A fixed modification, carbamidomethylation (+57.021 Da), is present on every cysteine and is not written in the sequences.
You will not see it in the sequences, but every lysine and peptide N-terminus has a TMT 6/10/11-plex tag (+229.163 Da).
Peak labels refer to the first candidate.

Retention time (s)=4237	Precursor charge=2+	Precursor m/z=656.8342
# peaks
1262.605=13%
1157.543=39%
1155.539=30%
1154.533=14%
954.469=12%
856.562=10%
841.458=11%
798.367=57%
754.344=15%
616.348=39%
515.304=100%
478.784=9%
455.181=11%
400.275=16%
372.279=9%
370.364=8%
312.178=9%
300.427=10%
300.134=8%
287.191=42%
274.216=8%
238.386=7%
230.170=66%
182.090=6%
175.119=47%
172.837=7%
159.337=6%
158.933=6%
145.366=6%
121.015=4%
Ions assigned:
mz,ion
175.119,y1
312.178,y2
798.367,y6
287.191,b1
400.275,b2
515.304,b3
616.348,b4
841.458,b6
455.181,y3-NH3
372.279,a2
230.170,intact tag
Candidates:
1) GIDTPQCHR - 99%
PTMs: only the fixed ones
Formula: C51[13C]4H90N17[15N]O17S
Calculated mass: 1311.6557 Da
Mass error: -1.4 ppm
From protein: Laminin subunit beta-2 (LAMB2, P55268)
Location: 1149-1157
Observed mass: 1311.654 Da
Order not shown by the fragments: P5-Q6

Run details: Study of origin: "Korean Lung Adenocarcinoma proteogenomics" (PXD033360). The sample under study is from Homo sapiens. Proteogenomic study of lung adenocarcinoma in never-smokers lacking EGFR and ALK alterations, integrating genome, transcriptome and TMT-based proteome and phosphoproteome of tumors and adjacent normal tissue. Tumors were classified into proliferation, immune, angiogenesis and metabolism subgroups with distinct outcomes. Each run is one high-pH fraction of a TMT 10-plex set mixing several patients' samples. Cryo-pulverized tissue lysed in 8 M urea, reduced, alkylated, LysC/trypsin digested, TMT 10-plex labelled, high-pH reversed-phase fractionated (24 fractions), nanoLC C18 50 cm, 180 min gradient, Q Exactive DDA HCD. Experimental condition: material: lung tissue; clinical group: never-smoker lung adenocarcinoma without EGFR or ALK alteration; extract: tryptic peptides, high-pH reversed-phase fraction, global proteome; fraction: 2. The peptides come from proteins digested with trypsin. Mass spectrometer Q Exactive, fragmentation HCD.